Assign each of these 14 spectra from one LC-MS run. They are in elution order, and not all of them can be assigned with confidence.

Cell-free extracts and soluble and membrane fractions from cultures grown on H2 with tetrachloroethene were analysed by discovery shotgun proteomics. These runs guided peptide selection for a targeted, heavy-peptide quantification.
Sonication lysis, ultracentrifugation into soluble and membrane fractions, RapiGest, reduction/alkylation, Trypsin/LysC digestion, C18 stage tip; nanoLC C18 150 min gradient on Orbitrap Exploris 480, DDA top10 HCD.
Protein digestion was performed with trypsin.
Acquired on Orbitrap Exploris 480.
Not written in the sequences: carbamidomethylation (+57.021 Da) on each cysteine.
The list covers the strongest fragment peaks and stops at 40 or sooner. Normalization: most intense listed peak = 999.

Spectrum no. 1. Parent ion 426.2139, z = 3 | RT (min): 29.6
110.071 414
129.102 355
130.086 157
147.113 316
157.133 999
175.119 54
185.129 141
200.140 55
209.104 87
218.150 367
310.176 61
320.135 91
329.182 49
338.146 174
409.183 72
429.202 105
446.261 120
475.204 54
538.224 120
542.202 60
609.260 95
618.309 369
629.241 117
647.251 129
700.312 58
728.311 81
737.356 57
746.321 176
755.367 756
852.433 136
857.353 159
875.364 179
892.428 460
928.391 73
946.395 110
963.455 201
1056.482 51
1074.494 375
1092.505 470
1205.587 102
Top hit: AIEAHHGDVEAK
Certainty: very strong
PTMs: none
Theoretical neutral mass: 1275.6208 Da
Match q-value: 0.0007
Order not shown by the fragments: G7-D8, V9-E10
Peak identities: 110.071 -> immonium H; 129.102 -> y1-H2O; 130.086 -> y1-NH3; 147.113 -> y1; 157.133 -> a2; 185.129 -> b2; 200.140 -> y2-H2O; 209.104 -> int(AH); 218.150 -> y2; 320.135 -> int(EAH-H2O); 329.182 -> y3-H2O; 338.146 -> int(EAH); 409.183 -> int(HGDV); 446.261 -> y4; 475.204 -> int(EAHH); 618.309 -> y6; 737.356 -> y7-H2O; 755.367 -> y7; 892.428 -> y8; 963.455 -> y9; 1074.494 -> y10-H2O; 1092.505 -> y10; 1205.587 -> y11

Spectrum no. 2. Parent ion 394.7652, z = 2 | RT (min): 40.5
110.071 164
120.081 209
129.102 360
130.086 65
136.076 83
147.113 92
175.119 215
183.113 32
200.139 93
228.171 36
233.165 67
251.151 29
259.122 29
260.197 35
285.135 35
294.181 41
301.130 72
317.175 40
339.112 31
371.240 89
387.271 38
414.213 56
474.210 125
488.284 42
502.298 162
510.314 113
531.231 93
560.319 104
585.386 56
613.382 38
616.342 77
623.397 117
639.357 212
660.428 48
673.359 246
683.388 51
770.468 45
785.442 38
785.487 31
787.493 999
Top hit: KISLSLK
Certainty: very weak
Alternative assignments: KVTVTIK - very weak; KTVISIK - very weak
Peak identities (first sequence): 129.102 -> y1-H2O; 130.086 -> y1-NH3; 147.113 -> y1; 260.197 -> y2; 660.428 -> y6

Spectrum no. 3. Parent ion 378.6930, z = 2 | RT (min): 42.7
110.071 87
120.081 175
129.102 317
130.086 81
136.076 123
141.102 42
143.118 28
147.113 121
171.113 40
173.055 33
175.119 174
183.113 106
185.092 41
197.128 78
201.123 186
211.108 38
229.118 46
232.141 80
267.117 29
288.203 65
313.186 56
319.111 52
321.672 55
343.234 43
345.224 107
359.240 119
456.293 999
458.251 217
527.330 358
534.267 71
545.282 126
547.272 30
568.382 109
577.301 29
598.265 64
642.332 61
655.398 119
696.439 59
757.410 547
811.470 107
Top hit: GGPSPWR
Certainty: moderate
Peak identities: 175.119 -> y1; 321.672 -> y5^2+; 458.251 -> y3; 545.282 -> y4; 642.332 -> y5

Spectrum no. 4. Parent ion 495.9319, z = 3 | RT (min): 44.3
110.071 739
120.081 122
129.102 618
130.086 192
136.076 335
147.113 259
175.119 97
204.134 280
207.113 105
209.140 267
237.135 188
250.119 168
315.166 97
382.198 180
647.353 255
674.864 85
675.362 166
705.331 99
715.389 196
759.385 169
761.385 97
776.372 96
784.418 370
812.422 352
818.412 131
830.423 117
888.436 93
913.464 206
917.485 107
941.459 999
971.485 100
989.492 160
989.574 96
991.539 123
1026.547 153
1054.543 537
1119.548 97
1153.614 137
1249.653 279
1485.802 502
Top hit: HVLH[+15.9949]TAHELVEGK
Certainty: moderate
Alternative assignments: HVLHTAH[+15.9949]ELVEGK - very weak
Peak identities (first sequence): 110.071 -> immonium H; 129.102 -> y1-H2O; 130.086 -> y1-NH3; 147.113 -> y1; 204.134 -> y2; 209.140 -> a2; 237.135 -> b2; 315.166 -> y3-H2O; 674.864 -> y12^2+; 675.362 -> b6; 784.418 -> a7; 812.422 -> b7; 913.464 -> a8; 941.459 -> b8; 1026.547 -> a9; 1054.543 -> b9; 1119.548 -> y10-NH3; 1153.614 -> b10; 1249.653 -> y11

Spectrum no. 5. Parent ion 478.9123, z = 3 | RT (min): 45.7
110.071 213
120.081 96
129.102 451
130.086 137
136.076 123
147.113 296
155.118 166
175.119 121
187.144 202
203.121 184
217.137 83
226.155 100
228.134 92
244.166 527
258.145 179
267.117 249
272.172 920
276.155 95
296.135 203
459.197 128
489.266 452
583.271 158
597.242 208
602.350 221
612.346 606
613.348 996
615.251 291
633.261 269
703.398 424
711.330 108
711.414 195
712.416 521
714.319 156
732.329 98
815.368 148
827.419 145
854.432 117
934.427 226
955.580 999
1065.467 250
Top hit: TGHYSSVTINVQ[+0.9840]K
Certainty: strong
Alternative assignments: TGHYSSVTIN[+0.9840]VQK - very weak
PTMs: deamidation on Q12
Theoretical neutral mass: 1433.7151 Da
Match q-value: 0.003
Order not shown by the fragments: T1-H3, N10-V11
Peak identities (first sequence): 110.071 -> immonium H; 129.102 -> y1-H2O; 130.086 -> y1-NH3; 136.076 -> immonium Y; 147.113 -> y1; 258.145 -> y2-H2O; 276.155 -> y2; 296.135 -> b3; 459.197 -> b4; 489.266 -> y4; 602.350 -> y5; 615.251 -> b6-H2O; 633.261 -> b6; 703.398 -> y6; 714.319 -> b7-H2O; 732.329 -> b7; 815.368 -> b8-H2O

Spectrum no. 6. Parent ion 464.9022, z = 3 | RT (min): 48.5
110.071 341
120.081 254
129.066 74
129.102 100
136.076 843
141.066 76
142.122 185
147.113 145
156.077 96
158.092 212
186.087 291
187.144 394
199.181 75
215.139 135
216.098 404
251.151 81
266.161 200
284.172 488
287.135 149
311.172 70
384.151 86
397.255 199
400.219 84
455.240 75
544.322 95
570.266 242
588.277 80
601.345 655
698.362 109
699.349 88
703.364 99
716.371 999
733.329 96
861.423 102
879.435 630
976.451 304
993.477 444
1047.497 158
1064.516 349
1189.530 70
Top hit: ITNANYN[+0.9840]GFLHK
Certainty: very strong
PTMs: deamidation on N7
Theoretical neutral mass: 1391.6834 Da
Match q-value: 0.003
Order not shown by the fragments: I1-T2
Peak identities: 110.071 -> immonium H; 120.081 -> immonium F; 129.102 -> y1-H2O; 136.076 -> immonium Y; 147.113 -> y1; 158.092 -> int(NA-CO); 186.087 -> int(NA); 187.144 -> a2; 215.139 -> b2; 216.098 -> int(TN); 251.151 -> int(LH); 266.161 -> y2-H2O; 284.172 -> y2; 287.135 -> int(TNA); 311.172 -> b3-H2O; 397.255 -> y3; 400.219 -> b4; 455.240 -> int(GFLH); 544.322 -> y4; 601.345 -> y5; 699.349 -> y6-NH3; 716.371 -> y6; 879.435 -> y7; 976.451 -> y8-NH3; 993.477 -> y8; 1047.497 -> y9-NH3; 1064.516 -> y9

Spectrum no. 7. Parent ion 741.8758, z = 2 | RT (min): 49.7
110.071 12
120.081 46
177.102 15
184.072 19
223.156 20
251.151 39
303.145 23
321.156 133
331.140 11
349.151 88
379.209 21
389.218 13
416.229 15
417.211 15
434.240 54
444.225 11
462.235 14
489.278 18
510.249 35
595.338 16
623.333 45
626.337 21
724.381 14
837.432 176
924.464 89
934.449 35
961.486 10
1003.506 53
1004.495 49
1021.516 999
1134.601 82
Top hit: GSGFIPSPNHSGGLR
Certainty: strong
PTMs: none
Theoretical neutral mass: 1481.7375 Da
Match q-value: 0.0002
Order not shown by the fragments: G1-F4, P8-N9, S11-R15
Peak identities: 110.071 -> immonium H; 120.081 -> immonium F; 184.072 -> b3-H2O; 321.156 -> a4; 331.140 -> b4-H2O; 349.151 -> b4; 434.240 -> a5; 444.225 -> b5-H2O; 462.235 -> b5; 489.278 -> y5; 626.337 -> y6; 837.432 -> y8; 924.464 -> y9; 1003.506 -> y10-H2O; 1004.495 -> y10-NH3; 1021.516 -> y10; 1134.601 -> y11

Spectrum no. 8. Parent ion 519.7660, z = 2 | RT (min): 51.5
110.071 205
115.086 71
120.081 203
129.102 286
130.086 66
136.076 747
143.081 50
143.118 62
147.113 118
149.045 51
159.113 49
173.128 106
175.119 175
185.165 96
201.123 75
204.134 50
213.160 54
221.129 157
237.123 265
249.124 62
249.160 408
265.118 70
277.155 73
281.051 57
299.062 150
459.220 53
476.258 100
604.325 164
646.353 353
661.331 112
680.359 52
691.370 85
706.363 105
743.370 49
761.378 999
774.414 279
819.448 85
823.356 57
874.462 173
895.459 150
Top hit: TYLTEHFK
Certainty: weak
Alternative assignments: YLDGLTAER at M+1 - very weak
Peak identities (first sequence): 110.071 -> immonium H; 120.081 -> immonium F; 129.102 -> y1-H2O; 130.086 -> y1-NH3; 136.076 -> immonium Y; 147.113 -> y1; 237.123 -> a2; 265.118 -> b2; 277.155 -> y2-NH3; 661.331 -> y5; 774.414 -> y6

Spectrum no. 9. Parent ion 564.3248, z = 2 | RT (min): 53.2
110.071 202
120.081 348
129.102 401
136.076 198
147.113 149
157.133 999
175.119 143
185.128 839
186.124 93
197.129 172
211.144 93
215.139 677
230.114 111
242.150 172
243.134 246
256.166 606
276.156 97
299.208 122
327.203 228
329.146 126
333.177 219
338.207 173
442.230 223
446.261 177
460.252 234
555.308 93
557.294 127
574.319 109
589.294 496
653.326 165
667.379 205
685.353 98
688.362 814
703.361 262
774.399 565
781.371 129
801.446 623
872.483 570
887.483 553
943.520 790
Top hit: ALAALVENAQK
Certainty: very strong
PTMs: none
Theoretical neutral mass: 1126.6346 Da
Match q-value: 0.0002
Order not shown by the fragments: A1-L2, N8-Q10
Peak identities: 129.102 -> y1-H2O; 147.113 -> y1; 157.133 -> a2; 185.128 -> b2; 256.166 -> b3; 299.208 -> a4; 327.203 -> b4; 460.252 -> y4; 589.294 -> y5; 688.362 -> y6; 801.446 -> y7; 872.483 -> y8; 943.520 -> y9

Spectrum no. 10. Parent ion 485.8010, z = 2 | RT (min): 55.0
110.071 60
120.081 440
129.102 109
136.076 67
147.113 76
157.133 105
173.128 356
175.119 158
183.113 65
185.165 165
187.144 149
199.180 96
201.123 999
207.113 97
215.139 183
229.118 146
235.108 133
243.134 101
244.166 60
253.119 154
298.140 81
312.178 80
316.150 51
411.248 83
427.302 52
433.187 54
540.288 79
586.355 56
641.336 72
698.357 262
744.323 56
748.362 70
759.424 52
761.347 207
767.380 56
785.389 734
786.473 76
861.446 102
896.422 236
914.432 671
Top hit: ALSISPIAAK
Certainty: weak
Peak identities: 129.102 -> y1-H2O; 147.113 -> y1; 157.133 -> a2; 201.123 -> y2-NH3; 244.166 -> a3; 586.355 -> y6; 786.473 -> y8

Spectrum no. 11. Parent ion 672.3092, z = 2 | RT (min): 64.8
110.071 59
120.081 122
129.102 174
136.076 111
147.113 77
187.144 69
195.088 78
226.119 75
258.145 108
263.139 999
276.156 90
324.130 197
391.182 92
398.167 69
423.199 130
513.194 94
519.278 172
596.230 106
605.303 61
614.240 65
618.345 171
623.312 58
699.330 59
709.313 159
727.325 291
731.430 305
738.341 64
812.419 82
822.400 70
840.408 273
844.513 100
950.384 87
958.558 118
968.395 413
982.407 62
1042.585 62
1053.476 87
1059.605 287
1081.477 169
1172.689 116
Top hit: GHEVSLDDDIPF
Certainty: very strong
PTMs: none
Theoretical neutral mass: 1342.6041 Da
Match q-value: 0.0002
Order not shown by the fragments: G1-H2, S5-L6, P11-F12
Peak identities: 110.071 -> immonium H; 120.081 -> immonium F; 195.088 -> b2; 263.139 -> y2; 324.130 -> b3; 423.199 -> b4; 605.303 -> b6-H2O; 623.312 -> b6; 738.341 -> b7; 950.384 -> b9-H2O; 968.395 -> b9; 1081.477 -> b10

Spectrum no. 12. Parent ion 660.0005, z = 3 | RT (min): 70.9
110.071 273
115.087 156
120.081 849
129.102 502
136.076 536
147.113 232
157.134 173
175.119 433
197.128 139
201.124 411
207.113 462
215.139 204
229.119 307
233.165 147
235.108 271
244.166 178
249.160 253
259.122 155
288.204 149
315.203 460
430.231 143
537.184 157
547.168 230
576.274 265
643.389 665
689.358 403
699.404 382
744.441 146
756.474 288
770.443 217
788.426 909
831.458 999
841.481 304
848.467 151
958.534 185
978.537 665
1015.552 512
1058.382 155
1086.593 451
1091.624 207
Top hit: ALTEAYEDMIAAGIVDPAK
Certainty: strong
PTMs: none
Theoretical neutral mass: 1976.9765 Da
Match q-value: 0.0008
Order not shown by the fragments: A1-I10, G13-V15, P17-A18
Peak identities: 129.102 -> y1-H2O; 136.076 -> immonium Y; 147.113 -> y1; 157.134 -> a2; 201.124 -> y2-NH3; 315.203 -> y3; 430.231 -> y4; 699.404 -> y7; 770.443 -> y8; 841.481 -> y9

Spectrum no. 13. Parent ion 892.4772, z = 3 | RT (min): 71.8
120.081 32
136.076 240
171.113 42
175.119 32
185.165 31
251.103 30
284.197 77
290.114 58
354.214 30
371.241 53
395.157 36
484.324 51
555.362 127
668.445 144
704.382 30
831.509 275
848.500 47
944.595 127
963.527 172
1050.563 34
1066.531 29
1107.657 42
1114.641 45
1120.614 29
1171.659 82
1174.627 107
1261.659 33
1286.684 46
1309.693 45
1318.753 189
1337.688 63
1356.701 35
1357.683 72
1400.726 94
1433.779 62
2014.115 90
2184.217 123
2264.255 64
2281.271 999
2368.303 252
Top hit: GSYSPGIIRPVDDPNYLYLALPVR
Certainty: very strong
PTMs: none
Theoretical neutral mass: 2674.4119 Da
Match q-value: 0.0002
Order not shown by the fragments: S2-Y3, G6-I7, I8-D12, P14-N15, P22-V23
Peak identities: 136.076 -> immonium Y; 171.113 -> int(GI); 175.119 -> y1; 251.103 -> int(SY); 284.197 -> int(GII); 290.114 -> b3-H2O; 354.214 -> y3-NH3; 371.241 -> y3; 395.157 -> b4; 484.324 -> y4; 555.362 -> y5; 668.445 -> y6; 831.509 -> y7; 944.595 -> y8; 1107.657 -> y9; 1309.693 -> y23^2+; 1318.753 -> y11; 1357.683 -> b13; 1433.779 -> y12; 2014.115 -> y17; 2184.217 -> y19; 2264.255 -> y20-NH3; 2281.271 -> y20; 2368.303 -> y21

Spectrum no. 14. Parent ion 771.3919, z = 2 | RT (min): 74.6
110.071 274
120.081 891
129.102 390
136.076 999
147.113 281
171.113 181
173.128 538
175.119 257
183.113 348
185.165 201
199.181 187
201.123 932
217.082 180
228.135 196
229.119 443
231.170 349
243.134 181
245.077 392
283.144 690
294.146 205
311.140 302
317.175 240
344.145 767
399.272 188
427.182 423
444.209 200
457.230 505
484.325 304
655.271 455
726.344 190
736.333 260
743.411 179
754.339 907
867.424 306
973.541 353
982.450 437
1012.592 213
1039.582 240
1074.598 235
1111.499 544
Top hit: YFSEQVIDEVTVL
Certainty: very strong
PTMs: none
Theoretical neutral mass: 1540.7661 Da
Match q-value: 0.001
Order not shown by the fragments: Y1-F2, S3-Q5, V10-T11, V12-L13
Peak identities: 120.081 -> immonium F; 136.076 -> immonium Y; 231.170 -> y2; 283.144 -> a2; 311.140 -> b2; 344.145 -> int(DEV); 444.209 -> int(SEQV); 457.230 -> int(VIDE); 655.271 -> b5; 726.344 -> a6; 736.333 -> b6-H2O; 754.339 -> b6; 867.424 -> b7; 982.450 -> b8; 1111.499 -> b9